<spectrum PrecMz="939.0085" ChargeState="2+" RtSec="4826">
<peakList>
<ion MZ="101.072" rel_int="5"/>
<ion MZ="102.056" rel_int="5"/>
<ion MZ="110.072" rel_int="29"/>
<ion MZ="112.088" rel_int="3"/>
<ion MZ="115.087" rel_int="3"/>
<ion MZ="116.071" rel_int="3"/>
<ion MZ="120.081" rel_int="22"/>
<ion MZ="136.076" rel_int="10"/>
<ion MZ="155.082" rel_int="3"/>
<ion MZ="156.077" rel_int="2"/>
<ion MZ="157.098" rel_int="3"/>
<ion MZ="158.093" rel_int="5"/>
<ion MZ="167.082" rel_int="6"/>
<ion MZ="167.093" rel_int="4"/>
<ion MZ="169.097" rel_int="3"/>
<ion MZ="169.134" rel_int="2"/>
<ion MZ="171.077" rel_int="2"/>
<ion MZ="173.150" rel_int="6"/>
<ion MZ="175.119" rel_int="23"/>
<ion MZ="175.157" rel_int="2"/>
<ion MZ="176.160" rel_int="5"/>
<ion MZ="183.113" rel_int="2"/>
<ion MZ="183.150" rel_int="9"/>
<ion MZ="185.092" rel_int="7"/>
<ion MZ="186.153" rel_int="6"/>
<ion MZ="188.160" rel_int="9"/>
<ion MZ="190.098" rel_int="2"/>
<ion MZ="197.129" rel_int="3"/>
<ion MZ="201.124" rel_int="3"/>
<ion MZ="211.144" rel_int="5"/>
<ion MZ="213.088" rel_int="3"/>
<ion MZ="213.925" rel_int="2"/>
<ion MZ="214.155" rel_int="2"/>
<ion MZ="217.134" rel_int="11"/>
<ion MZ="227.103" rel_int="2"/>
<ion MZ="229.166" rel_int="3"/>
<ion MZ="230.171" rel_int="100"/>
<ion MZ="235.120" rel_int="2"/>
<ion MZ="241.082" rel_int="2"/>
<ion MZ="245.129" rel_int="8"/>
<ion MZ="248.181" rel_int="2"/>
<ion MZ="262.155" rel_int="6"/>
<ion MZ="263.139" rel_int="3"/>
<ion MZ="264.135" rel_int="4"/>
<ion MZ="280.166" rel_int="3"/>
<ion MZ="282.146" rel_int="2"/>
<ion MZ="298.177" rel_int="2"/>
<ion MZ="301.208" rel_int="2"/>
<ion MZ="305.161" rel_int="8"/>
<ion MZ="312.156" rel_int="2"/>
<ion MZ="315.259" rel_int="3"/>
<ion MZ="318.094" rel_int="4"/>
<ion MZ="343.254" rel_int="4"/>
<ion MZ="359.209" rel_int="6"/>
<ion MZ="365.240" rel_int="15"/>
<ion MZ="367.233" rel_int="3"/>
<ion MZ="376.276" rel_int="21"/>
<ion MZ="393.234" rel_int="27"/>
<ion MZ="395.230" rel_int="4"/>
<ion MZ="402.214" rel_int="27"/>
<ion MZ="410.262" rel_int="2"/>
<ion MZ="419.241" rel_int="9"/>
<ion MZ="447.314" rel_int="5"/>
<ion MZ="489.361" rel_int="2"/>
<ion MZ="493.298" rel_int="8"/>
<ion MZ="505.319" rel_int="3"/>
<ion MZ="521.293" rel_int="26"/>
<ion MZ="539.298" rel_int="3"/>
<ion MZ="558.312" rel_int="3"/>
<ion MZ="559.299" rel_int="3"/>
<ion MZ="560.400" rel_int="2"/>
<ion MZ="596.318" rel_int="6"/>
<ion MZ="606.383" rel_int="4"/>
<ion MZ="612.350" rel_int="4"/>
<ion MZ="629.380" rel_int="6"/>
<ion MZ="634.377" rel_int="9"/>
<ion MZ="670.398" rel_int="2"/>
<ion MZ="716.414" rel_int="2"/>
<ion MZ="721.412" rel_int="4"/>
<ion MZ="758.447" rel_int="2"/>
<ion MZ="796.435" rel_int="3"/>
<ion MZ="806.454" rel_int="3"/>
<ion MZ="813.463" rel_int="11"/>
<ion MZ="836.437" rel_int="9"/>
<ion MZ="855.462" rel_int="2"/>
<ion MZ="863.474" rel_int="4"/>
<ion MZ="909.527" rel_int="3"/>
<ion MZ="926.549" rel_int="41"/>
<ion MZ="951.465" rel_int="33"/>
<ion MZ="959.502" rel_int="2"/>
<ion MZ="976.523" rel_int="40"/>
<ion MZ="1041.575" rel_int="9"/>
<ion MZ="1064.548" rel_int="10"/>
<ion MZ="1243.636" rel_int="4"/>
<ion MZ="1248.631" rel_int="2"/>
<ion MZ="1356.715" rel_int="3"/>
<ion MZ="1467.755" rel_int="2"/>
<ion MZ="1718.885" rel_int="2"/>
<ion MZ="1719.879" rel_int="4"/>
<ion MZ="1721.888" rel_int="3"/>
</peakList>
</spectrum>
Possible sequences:
#1 (+229.16)-YQLSDDLPSPLPFR (99%)
PTMs: a TMT 6/10/11-plex tag on the N-terminus
Chemical formula: C84[13C]4H134N19[15N]O25
Monoisotopic mass: 1875.9934 Da
Matched intensity: 67%
Backbone bonds with an ion: 11 of 13
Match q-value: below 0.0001
From protein: AP-4 complex subunit mu-1 (Ap4m1, Q9JKC7)
Neutral mass: 1876.002 Da
Order not fixed by the main ion series: P10-L11, P12-F13
Fragment matches:
175.119: y1
419.241: y3
629.380: y5
716.414: y6
813.463: y7
926.549: y8
1041.575: y9
1243.636: y11
1356.715: y12
393.234: b1
521.293: b2
634.377: b3
721.412: b4
836.437: b5
951.465: b6
1064.548: b7
1248.631: b9
158.093: y1-NH3
305.161: y2-NH3
402.214: y3-NH3
612.350: y5-NH3
796.435: y7-NH3
909.527: y8-NH3
1467.755: y13-NH3
365.240: a1
493.298: a2
606.383: a3
157.098: internal-PS-CO
167.082: internal-PS-H2O
183.113: internal-LS-H2O
183.150: internal-LP-CO
185.092: internal-PS
201.124: internal-LS
211.144: internal-LP
217.134: internal-PF-CO
245.129: internal-PF
264.135: internal-PSP-H2O
280.166: internal-LPS-H2O
282.146: internal-PSP
298.177: internal-LPS
318.094: internal-SDD
395.230: internal-LPSP
101.072: imm Q
112.088: imm R-NH3
120.081: imm F
136.076: imm Y
230.171: whole tag

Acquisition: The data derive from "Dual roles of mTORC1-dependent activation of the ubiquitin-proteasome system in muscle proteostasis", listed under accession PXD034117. This one is from Mus musculus. Sample conditions: material: skeletal muscle. Proteins were subjected to digestion with trypsin. Mass spectrometer used: Q Exactive HF.